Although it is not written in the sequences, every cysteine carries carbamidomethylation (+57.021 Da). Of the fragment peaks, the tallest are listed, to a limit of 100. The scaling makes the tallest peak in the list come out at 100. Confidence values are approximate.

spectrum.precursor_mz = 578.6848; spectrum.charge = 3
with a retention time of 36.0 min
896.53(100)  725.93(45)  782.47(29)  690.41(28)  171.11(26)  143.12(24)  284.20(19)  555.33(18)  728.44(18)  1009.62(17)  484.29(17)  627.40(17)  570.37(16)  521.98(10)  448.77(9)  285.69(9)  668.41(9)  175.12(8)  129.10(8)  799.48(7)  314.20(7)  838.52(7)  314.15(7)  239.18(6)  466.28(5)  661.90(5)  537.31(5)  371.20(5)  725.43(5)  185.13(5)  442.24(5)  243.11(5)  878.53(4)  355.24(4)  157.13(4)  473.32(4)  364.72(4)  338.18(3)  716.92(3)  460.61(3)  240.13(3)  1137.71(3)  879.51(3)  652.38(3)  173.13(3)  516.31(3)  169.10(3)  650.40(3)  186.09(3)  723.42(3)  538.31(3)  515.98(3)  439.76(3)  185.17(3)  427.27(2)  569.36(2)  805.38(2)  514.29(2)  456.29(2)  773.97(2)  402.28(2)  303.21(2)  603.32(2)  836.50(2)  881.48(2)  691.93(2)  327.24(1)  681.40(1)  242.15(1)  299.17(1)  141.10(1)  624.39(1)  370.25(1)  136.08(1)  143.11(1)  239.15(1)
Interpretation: AVIAGGQKLPATGPAVKR
ID confidence: very high
Modified residues: none | Theoretical neutral mass: 1733.0312 Da | Precursor mass error: +0.8 ppm | Intensity explained: 82% | Cleavages seen: 15 of 17 | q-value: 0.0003 | Observed mass: 1733.033 Da | Order not fixed by the main ion series: A1-V2, G6-Q7
Peak labels: y1 at 175.12 | y2 at 303.21 | y3 at 402.28 | y4 at 473.32 | y5 at 570.37 | y5++ at 285.69 | y6 at 627.40 | y6++ at 314.20 | y7 at 728.44 | y7++ at 364.72 | y8 at 799.48 | y9 at 896.53 | y9++ at 448.77 | y10 at 1009.62 | y11 at 1137.71 | y11++ at 569.36 | y13++ at 661.90 | y14++ at 690.41 | y15++ at 725.93 | y15+++ at 484.29 | y16++ at 782.47 | y16+++ at 521.98 | b2 at 171.11 | b3 at 284.20 | b4 at 355.24 | b8 at 725.43 | b9 at 838.52 | y4-NH3 at 456.29 | y9-H2O at 878.53 | y9-NH3 at 879.51 | y9-H2O++ at 439.76 | y12-H2O++ at 624.39 | y14-H2O++ at 681.40 | y15-H2O++ at 716.92 | a2 at 143.12 | a4 at 327.24 | internal PA-CO at 141.10 | internal IA-CO at 157.13 | internal PA at 169.10 | internal IA at 185.13 | internal GQ at 186.09 | internal IAG at 242.15 | internal GGQ at 243.11 | internal IAGG at 299.17 | internal AGGQ at 314.15 | internal QKL at 370.25 | internal GGQK at 371.20

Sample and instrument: Proteins were proteolysed with trypsin. Fragment spectra were generated by HCD and measured on Q Exactive.